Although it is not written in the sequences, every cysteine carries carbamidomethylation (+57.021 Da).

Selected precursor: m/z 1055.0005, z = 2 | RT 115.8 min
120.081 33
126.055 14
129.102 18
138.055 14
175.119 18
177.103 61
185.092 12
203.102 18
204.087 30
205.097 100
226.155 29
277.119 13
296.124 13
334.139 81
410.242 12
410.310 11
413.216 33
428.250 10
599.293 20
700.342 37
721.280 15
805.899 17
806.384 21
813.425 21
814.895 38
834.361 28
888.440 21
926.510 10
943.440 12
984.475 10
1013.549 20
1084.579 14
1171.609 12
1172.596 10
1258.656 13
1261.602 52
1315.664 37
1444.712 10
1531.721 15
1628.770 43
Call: GFEFPSEGSSASLLTWHEK
Assignment confidence: confident
Modifications: none | Precursor error: +0.6 ppm | Intensity explained: 65% | Bond coverage: 14 of 18 | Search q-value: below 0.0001 | Source protein: Actin-related protein 2/3 complex subunit 5 (DPMN_111795, A0A9D4KEX7) | Position in protein: 99-117 | Residues the ladder does not order: G1-F2, P5-S6, H17-K19
Fragment annotation:
* 120.081 = imm. F
* 129.102 = y1-H2O
* 177.103 = a2
* 185.092 = int PS
* 205.097 = b2
* 277.119 = int FE
* 334.139 = b3
* 413.216 = y3
* 599.293 = y4
* 700.342 = y5
* 805.899 = y15-H2O 2+
* 806.384 = y15-NH3 2+
* 813.425 = y6
* 814.895 = y15 2+
* 888.440 = y16 2+
* 926.510 = y7
* 1013.549 = y8
* 1084.579 = y9
* 1171.609 = y10
* 1258.656 = y11
* 1315.664 = y12
* 1444.712 = y13

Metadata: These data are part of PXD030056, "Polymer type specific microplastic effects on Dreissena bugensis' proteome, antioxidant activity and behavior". The biological source of the sample is Dreissena rostriformis bugensis. Conditions of this sample: material: digestive gland. Proteins were subjected to digestion with trypsin. Instrument for these spectra: Q Exactive HF-X.